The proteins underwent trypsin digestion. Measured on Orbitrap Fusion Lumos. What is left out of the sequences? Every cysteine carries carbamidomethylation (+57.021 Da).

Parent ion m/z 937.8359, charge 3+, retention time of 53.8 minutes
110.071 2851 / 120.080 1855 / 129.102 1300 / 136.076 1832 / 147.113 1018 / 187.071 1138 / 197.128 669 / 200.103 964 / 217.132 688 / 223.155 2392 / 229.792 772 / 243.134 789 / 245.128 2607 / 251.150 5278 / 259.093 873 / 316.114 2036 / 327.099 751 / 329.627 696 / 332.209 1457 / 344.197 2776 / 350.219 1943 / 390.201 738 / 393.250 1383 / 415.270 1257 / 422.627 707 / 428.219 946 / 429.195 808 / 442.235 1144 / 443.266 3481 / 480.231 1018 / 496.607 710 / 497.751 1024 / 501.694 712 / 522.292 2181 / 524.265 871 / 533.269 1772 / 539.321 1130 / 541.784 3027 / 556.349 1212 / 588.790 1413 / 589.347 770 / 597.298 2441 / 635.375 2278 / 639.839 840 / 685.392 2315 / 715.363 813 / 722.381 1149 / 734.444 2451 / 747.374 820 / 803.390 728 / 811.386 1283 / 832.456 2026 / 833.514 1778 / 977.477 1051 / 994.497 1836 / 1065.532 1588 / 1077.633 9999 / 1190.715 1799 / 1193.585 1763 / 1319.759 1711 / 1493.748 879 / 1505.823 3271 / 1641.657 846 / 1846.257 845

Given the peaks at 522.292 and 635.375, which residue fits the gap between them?
Gap of 113.083 observed, consistent with residue mass 113.084 for leucine or isoleucine (L/I).

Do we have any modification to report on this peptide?
No, there is none to report.

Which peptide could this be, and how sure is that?
HLVKEDGSQAQLGEELPFVVIEFVK
Match probability: 99%

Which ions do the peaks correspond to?
immonium H	110.071
immonium F	120.080
y_1-H2O	129.102
y_1	147.113
internal GE	187.071
y_3(2+)	197.128
internal QA	200.103
internal PF-CO	217.132
a_2	223.155
internal EL	243.134
internal PF	245.128
b_2	251.150
internal EE	259.093
internal GEE	316.114
b_3-H2O	332.209
internal PFV	344.197
b_3	350.219
b_7(2+)	390.201
y_3	393.250
internal LGEE	429.195
internal PFVV	443.266
b_9(2+)	497.751
y_4	522.292
b_10-H2O(2+)	524.265
b_10(2+)	533.269
y_9(2+)	539.321
internal PFVVI	556.349
b_11-NH3(2+)	588.790
b_5-H2O	589.347
b_11(2+)	597.298
y_5	635.375
internal PFVVIE	685.392
b_6	722.381
y_6	734.444
b_15(2+)	811.386
y_7	833.514
b_9	994.497
b_10	1065.532
y_9	1077.633
y_10	1190.715
b_11	1193.585
y_11	1319.759
y_13	1505.823